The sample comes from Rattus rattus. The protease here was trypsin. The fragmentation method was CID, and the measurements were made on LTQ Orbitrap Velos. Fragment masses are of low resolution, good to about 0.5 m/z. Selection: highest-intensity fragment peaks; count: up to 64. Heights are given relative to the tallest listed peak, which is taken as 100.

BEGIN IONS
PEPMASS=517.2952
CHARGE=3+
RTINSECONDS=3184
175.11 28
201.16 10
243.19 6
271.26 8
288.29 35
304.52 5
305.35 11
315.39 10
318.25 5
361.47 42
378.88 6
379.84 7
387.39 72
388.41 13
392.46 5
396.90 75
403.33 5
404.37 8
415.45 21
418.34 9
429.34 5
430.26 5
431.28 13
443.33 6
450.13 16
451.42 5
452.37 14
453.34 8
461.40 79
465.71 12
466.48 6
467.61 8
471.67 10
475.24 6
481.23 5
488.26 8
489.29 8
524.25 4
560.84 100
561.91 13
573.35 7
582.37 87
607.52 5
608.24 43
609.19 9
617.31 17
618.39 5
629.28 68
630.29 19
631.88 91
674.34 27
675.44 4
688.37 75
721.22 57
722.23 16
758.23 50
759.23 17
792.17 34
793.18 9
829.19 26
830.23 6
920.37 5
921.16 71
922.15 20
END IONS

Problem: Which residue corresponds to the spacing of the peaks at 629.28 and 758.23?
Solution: The match is glutamate (E): gap 128.95, residue mass 129.04.

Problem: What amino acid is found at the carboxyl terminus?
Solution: Arginine (R).

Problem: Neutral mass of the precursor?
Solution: Multiplying (m/z − 1.00728) by 3 gives a neutral mass of 1548.864 Da.

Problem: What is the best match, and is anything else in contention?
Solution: (+304.21)-STDLAELEVLR [0.99]

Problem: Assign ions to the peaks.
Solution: 631.88: b9 2+, 582.37: b8 2+, 461.40: b6 2+, 688.37: b10 2+, 396.90: b5 2+, 387.39: y3 or b5-H2O 2+, 921.16: b6, 629.28: y5, 721.22: b4, 758.23: y6, 608.24: b3, 288.29: y2, 792.17: b5, 175.11: y1, 829.19: y7, 415.45: y7 2+, 922.15: b6 isotope, 630.29: y5 isotope, 759.23: y6 isotope, 722.23: b4 isotope, 452.37: b6-H2O 2+, 471.67: y8 2+, 315.39: y5 2+, 609.19: b3 isotope, 793.18: b5 isotope, 573.35: b8-H2O 2+, 379.84: y6 2+, 830.23: y7 isotope, 475.24: b2-H2O

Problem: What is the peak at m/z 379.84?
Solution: The peak at m/z 379.84 is y6 2+: the last 6 residues (ELEVLR), charge 2+.

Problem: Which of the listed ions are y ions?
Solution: y1, y2, y5, y6, y7 and y8.

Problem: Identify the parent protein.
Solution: Protein timeless homolog (Timeless, Q9Z2Y1, Rattus norvegicus), residues 247 to 257.

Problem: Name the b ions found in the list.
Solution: b3, b4, b5, b6, b8, b9 and b10.